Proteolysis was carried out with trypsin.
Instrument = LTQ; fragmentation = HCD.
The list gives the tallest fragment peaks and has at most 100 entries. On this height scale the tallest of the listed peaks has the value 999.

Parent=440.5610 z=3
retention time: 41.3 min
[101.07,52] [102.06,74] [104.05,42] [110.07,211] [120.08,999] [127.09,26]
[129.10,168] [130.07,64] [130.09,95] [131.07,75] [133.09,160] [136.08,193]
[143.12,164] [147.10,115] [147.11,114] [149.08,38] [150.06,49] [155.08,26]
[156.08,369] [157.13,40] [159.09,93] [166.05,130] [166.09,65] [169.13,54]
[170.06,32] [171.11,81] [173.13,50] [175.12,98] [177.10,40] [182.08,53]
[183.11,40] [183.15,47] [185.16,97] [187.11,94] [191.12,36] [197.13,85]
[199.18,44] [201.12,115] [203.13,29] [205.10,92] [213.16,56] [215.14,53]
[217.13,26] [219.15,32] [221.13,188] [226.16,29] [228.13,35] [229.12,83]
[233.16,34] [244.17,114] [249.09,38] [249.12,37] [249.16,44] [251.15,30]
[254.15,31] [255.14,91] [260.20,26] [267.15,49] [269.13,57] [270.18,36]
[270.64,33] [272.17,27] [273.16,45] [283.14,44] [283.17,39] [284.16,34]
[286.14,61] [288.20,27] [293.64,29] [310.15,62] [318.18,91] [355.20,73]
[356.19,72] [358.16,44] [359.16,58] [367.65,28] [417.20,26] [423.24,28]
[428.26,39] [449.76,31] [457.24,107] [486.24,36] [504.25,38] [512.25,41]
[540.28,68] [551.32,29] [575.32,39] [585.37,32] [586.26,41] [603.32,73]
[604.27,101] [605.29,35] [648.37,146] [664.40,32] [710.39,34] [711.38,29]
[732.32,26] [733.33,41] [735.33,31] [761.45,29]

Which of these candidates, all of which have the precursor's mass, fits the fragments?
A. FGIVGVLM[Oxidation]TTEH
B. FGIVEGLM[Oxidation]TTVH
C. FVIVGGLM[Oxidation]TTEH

B = FGIVEGLM[Oxidation]TTVH.

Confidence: confident, 99%
Fragment annotation:
immonium F 120.08
y1 156.08
immonium H 110.07
y4 457.24
y5 604.27
b2 205.10
y2 255.14
b3 318.18
immonium E 102.06
b6 603.32
y3 356.19
y5-CH4SO 540.28
internal-VEG 286.14
immonium M 104.05
y5-H2O 586.26
a2 177.10
a6 575.32
internal-GIV 270.18
y5-H2O(2+) 293.64